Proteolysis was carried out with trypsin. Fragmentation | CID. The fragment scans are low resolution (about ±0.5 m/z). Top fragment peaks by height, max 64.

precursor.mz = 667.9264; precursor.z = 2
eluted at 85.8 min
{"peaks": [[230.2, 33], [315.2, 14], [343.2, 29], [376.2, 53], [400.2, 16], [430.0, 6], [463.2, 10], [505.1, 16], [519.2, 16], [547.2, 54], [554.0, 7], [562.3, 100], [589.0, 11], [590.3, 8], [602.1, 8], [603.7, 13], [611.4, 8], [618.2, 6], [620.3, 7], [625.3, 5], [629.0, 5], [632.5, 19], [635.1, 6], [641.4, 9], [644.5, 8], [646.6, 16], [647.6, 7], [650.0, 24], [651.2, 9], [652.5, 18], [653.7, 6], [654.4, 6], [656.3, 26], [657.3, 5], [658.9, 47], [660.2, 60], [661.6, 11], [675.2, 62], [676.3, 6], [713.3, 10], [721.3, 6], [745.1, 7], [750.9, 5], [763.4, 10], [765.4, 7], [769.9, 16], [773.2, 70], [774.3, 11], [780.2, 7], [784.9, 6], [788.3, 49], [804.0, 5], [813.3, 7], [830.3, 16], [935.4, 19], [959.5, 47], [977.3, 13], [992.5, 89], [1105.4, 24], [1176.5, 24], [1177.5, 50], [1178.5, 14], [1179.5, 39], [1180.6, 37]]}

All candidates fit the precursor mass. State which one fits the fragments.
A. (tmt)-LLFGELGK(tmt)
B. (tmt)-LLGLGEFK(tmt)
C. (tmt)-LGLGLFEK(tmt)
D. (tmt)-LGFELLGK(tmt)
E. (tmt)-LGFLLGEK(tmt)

E, which is (tmt)-LGFLLGEK(tmt). The b and y ion matches total 7 for A, 5 for B, 10 for C, 9 for D and 14 for E.

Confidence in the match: 0.99
Peak identities: 376.2 is y1; 505.1 is y2; 562.3 is y3; 675.2 is y4; 788.3 is y5; 935.4 is y6; 992.5 is y7; 343.2 is b1; 400.2 is b2; 547.2 is b3; 660.2 is b4; 773.2 is b5; 830.3 is b6; 959.5 is b7; 315.2 is a1; 519.2 is a3; 658.9 is p-H2O²⁺; 676.3 is y4 M+1; 774.3 is b5 M+1